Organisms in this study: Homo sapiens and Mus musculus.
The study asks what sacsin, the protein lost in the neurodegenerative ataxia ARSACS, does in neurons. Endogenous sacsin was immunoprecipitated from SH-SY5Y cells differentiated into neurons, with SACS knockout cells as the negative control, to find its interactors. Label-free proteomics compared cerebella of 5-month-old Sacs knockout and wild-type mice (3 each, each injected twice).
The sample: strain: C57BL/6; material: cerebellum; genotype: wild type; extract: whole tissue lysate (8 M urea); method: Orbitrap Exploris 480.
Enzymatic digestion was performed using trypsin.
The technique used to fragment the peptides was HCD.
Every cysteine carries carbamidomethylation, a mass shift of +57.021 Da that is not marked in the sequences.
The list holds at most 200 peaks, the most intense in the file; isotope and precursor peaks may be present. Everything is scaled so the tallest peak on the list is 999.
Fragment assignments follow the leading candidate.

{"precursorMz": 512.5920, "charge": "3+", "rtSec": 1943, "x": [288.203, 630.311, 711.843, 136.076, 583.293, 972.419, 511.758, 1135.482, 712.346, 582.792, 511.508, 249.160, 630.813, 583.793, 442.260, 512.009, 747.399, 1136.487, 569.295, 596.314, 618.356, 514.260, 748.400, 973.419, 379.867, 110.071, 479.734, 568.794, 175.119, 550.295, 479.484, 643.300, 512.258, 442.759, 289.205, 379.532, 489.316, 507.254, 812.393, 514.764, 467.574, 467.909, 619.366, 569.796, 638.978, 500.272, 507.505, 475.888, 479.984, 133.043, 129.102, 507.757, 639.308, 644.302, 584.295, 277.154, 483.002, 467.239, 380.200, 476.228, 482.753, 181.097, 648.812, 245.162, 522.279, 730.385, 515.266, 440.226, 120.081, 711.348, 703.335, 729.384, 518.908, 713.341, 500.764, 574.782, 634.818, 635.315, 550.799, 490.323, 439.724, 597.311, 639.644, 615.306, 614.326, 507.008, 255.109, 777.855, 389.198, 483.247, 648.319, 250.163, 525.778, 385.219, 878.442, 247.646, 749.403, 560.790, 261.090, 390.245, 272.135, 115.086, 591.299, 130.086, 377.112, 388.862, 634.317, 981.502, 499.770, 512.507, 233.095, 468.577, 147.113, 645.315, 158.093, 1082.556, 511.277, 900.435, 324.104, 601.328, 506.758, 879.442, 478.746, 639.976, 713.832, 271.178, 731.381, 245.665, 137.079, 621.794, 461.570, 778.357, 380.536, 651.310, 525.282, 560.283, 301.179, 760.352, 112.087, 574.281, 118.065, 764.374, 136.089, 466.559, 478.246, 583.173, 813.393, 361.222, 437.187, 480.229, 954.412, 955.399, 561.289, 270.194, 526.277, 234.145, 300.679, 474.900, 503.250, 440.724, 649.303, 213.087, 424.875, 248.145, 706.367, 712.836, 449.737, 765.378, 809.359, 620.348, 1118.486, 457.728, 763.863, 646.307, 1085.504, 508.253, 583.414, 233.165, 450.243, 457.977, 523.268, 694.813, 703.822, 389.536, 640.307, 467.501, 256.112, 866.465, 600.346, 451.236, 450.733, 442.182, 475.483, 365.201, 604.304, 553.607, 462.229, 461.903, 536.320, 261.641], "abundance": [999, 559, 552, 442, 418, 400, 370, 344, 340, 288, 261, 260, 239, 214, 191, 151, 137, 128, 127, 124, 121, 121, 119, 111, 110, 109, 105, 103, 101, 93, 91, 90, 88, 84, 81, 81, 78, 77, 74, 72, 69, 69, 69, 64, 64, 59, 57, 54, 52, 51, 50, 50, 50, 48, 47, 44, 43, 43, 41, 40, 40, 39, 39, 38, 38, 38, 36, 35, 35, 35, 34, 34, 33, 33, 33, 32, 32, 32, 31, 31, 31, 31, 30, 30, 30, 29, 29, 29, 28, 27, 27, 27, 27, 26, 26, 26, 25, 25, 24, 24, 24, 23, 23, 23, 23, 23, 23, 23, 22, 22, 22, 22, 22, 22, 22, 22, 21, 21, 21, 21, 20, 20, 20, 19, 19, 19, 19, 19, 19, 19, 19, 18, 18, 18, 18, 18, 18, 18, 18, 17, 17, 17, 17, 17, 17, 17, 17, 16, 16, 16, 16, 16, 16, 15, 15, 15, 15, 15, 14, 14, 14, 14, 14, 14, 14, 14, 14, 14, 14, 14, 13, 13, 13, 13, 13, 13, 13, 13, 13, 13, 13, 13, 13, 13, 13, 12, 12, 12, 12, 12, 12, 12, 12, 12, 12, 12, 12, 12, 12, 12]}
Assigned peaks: 175.12 -> y1 | 288.20 -> y2 | 614.33 -> y5 | 442.26 -> y7^2 | 499.77 -> y8^2 | 550.30 -> y9^2 | 630.31 -> y10^2 | 711.84 -> y11^2 | 474.90 -> y11^3 | 277.15 -> b2 | 437.19 -> b3 | 158.09 -> y1-17 | 270.19 -> y2-18 | 271.18 -> y2-17 | 385.22 -> y3-18 | 596.31 -> y5-18 | 981.50 -> y8-17 | 1082.56 -> y9-17 | 621.79 -> y10-17^2 | 703.34 -> y11-17^2 | 249.16 -> a2 | 213.09 -> int. PD | 324.10 -> int. YC | 377.11 -> int. CTD | 112.09 -> imm(R-17) | 133.04 -> imm(C(cam)) | 136.08 -> imm(Y) | 137.08 -> imm(Y)+i | 250.16 -> a2+i | 289.21 -> y2+i | 442.76 -> y7^2+i | 550.80 -> y9^2+i | 630.81 -> y10^2+i | 712.35 -> y11^2+i
Top candidate: IYCTDLRNPDIR (confidence 0.99)
Mods: only the fixed ones
Precursor mass error: -1.3 ppm
Intensity explained: 37%
Bond coverage: 8 of 11
Neutral mass: 1534.754 Da